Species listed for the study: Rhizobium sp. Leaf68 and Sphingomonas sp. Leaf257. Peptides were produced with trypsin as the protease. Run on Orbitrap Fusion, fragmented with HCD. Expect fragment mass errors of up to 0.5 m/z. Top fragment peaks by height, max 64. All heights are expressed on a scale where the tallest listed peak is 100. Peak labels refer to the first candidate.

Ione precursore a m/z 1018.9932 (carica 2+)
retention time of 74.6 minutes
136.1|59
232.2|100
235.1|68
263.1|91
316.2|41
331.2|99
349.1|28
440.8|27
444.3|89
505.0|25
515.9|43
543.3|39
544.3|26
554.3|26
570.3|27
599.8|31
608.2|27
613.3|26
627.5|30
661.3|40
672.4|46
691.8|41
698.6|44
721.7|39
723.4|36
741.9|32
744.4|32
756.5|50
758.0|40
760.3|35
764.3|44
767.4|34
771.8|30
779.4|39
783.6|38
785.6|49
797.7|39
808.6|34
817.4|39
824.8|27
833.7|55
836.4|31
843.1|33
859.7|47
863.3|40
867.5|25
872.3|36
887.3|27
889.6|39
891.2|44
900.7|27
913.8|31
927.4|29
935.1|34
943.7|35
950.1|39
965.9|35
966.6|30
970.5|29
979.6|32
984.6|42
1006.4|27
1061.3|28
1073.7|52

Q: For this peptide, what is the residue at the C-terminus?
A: Arginine (R)

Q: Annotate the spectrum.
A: 232.2 is y2, 331.2 is y3, 444.3 is y4, 543.3 is y5, 672.4 is y6, 785.6 is y7, 1073.7 is y10, 263.1 is b2, 136.1 is imm(Y)

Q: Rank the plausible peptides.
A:
1. VYEGDADVDSNSLEVIVGR	high, 99%